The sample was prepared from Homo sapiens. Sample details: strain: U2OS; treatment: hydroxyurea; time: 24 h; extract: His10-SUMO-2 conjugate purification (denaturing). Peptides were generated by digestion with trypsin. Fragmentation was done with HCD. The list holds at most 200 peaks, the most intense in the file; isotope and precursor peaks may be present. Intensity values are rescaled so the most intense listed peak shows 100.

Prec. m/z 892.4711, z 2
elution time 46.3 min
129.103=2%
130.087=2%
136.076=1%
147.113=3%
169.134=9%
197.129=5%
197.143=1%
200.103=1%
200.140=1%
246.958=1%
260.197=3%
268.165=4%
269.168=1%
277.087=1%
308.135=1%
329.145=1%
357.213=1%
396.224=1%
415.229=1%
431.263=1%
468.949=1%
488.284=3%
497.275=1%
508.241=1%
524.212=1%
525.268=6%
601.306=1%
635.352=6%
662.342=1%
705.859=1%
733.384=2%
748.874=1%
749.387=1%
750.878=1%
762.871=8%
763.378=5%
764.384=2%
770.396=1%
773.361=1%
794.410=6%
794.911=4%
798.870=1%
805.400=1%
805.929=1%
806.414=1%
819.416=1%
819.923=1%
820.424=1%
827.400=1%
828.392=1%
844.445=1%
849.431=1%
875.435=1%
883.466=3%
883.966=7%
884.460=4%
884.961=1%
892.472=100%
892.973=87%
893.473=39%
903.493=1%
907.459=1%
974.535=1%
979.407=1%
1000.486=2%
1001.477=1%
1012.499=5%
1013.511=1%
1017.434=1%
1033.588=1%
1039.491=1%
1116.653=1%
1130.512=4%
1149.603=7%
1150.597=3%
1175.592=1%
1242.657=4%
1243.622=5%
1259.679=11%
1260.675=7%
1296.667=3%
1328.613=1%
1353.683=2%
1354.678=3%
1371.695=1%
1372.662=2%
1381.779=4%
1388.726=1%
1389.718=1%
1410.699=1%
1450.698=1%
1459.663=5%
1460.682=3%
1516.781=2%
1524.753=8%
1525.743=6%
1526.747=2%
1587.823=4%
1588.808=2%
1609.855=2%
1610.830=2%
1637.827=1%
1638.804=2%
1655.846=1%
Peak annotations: precursor^2 892.47, precursor^2+i 892.97, precursor^2+2i 893.47, y11 1259.68, a2 169.13, b14^2 762.87, b14 1524.75, y11+i 1260.68, b10 1149.60, precursor-NH3^2 883.97, y14^2 794.41, y6 635.35, b5 525.27, b14+i 1525.74, b2 197.13, b14^2+i 763.38, y14^2+i 794.91, y11-NH3 1242.66, y14 1587.82, b3 268.17, precursor-H2O^2 883.47, y2 260.20, y5 488.28, b11 1296.67, b12+i 1354.68, y1 147.11, b10+i 1150.60, b14+2i 1526.75, y1-H2O 129.10, y13 1516.78, b12 1353.68, y1-NH3 130.09, b4 396.22, b15^2 819.42, y9 1033.59, b13 1410.70, b13^2 705.86, b15^2+i 819.92, y12-NH3 1371.70, b15 1637.83, y12 1388.73, y12+i 1389.72, b8 907.46, y4 431.26, b15^2+2i 820.42, b5-NH3 508.24, a5 497.28, int AQ 200.10, y3-NH3 357.21, int AQE 329.15, b3+i 269.17
Best candidate: PVAQEPERIEFGGNIK
Certainty: 0.99
PTMs: none
Molecular formula: C79H126N22O25
Calculated monoisotopic mass: 1782.9264 Da
Precursor error: +0.7 ppm
Cleavages seen: 12 of 15
Source protein: Remodeling and spacing factor 1 (RSF1, Q96T23)
Location: 343-358
Protein's organism: Homo sapiens
Stretches of unproven order: P1-V2, P6-E7, I9-E10